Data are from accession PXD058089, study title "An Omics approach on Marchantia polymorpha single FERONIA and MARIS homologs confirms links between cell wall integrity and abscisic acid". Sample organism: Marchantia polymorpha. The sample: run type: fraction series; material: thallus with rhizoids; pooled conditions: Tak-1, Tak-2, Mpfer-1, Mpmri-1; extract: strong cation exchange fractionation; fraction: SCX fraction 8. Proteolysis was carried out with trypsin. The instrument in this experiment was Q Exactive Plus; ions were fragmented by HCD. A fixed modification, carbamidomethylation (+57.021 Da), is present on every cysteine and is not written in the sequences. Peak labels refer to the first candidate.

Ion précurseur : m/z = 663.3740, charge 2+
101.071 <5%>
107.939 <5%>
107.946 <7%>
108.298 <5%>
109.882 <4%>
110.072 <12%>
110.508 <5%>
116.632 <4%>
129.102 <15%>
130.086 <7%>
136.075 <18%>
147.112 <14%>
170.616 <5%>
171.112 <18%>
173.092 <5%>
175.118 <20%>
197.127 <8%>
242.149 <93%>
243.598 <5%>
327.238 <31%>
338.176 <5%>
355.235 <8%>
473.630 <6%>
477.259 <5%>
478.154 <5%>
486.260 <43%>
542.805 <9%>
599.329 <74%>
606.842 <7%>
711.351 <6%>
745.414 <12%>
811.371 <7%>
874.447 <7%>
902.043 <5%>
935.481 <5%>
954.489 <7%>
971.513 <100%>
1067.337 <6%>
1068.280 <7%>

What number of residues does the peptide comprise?
Its length is 13 residues.

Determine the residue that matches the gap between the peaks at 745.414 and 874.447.
That is a gap of 129.033, so it matches glutamate (E) (residue mass 129.043).

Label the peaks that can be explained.
129.102 -> y1-H2O; 130.086 -> y1-NH3; 147.112 -> y1; 171.112 -> b2; 242.149 -> b3; 327.238 -> a4; 355.235 -> b4; 477.259 -> y9-H2O(2+); 486.260 -> y9(2+); 542.805 -> y10(2+); 606.842 -> y12(2+); 745.414 -> y7; 874.447 -> y8; 954.489 -> y9-NH3; 971.513 -> y9

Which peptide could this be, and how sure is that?
1) LGALPEGLKDANK: 99%

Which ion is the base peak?
Identity of m/z 971.513: y9 - the last 9 residues (PEGLKDANK), charge 1+.

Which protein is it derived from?
STI1 domain-containing protein (AXG93_2953s1090, A0A176WLB3), residues 585 to 597.

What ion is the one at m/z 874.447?
m/z 874.447 is due to y8, that is, the last 8 residues (EGLKDANK), charge 1+.

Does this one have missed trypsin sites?
Missed sites: 1, after K9.